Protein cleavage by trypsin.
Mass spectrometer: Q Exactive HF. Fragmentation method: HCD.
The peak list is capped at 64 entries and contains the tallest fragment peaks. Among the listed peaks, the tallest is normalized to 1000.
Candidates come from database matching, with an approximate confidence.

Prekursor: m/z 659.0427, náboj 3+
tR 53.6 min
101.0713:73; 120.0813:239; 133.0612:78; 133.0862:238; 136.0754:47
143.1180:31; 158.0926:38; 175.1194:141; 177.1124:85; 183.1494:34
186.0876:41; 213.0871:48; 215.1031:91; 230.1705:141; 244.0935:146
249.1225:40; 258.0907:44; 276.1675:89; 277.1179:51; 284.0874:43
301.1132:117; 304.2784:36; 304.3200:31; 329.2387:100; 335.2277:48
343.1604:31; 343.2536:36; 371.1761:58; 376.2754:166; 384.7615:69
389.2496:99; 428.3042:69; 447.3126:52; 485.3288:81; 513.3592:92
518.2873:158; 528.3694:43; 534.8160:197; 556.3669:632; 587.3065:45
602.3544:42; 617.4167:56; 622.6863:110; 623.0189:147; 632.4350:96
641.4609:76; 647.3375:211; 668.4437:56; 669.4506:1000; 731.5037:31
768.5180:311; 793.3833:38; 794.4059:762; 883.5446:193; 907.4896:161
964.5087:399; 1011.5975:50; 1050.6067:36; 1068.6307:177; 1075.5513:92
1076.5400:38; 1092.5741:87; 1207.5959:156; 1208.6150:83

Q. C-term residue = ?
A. That is arginine (R).

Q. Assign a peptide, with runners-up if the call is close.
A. [TMT6plex]-VVGALVDQGIFEELTR 0.99

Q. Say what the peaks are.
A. {"101.0713": "imm Q", "120.0813": "imm F", "158.0926": "y1-NH3", "175.1194": "y1", "186.0876": "internal QG", "215.1031": "internal VD", "230.1705": "intact tag", "244.0935": "internal DQ", "249.1225": "internal FE-CO", "276.1675": "y2", "277.1179": "internal FE", "301.1132": "internal DQG", "329.2387": "b1", "343.1604": "internal VDQ", "389.2496": "y3", "428.3042": "b2", "485.3288": "b3", "518.2873": "y4", "528.3694": "a4", "556.3669": "b4", "647.3375": "y5", "669.4506": "b5", "768.5180": "b6", "794.4059": "y6", "883.5446": "b7", "907.4896": "y7", "964.5087": "y8", "1011.5975": "b8", "1050.6067": "b9-H2O", "1068.6307": "b9", "1075.5513": "y9-NH3", "1092.5741": "y9", "1207.5959": "y10"}

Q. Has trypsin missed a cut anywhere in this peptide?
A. Missed cleavages: none.

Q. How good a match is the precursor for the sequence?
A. Theoretical m/z 659.0402; mass error +3.7 ppm.

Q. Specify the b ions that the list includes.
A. b1, b2, b3, b4, b5, b6, b7, b8 and b9.